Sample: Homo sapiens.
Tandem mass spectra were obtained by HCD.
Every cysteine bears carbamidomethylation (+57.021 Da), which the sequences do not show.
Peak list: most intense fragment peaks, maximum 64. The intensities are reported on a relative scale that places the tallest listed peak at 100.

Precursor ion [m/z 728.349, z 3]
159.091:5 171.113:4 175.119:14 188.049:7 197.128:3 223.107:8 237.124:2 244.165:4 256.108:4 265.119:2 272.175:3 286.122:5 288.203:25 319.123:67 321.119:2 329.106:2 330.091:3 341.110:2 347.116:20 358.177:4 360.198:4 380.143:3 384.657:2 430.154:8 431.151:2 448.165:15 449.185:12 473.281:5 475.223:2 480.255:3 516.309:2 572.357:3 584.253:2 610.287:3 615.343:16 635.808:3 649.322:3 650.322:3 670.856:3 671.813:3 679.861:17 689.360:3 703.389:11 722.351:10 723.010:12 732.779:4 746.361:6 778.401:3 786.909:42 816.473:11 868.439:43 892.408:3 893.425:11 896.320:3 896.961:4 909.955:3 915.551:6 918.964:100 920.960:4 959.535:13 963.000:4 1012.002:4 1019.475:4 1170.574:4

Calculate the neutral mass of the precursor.
That works out to 2182.025 Da: (m/z − 1.00728) × 3.

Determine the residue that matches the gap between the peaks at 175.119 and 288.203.
Gap of 113.084 observed, consistent with residue mass 113.084 for leucine or isoleucine (L/I).

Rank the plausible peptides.
CWTYDVENRPGFAAVELR
ID confidence: 99%

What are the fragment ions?
159.091 = immonium W, 171.113 = int. AV, 175.119 = y1, 237.124 = int. TY-CO, 265.119 = int. TY, 288.203 = y2, 319.123 = a2, 329.106 = b2-H2O, 347.116 = b2, 380.143 = int. TYD, 430.154 = b3-H2O, 448.165 = b3, 516.309 = y4, 615.343 = y11^2, 670.856 = y12-H2O^2, 679.861 = y12^2, 722.351 = precursor-H2O^3, 778.401 = y14-NH3^2, 786.909 = y14^2, 868.439 = y15^2, 909.955 = y16-H2O^2, 918.964 = y16^2, 959.535 = y9, 1012.002 = y17^2

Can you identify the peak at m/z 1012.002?
That peak, m/z 1012.002, is y17^2: the last 17 residues (WTYDVENRPGFAAVELR), charge 2+.

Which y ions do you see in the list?
y1, y2, y4, y9, y11, y12, y14, y15, y16 and y17.

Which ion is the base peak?
m/z: 918.964 | Ion: y16^2 | Description: the last 16 residues (TYDVENRPGFAAVELR), charge 2+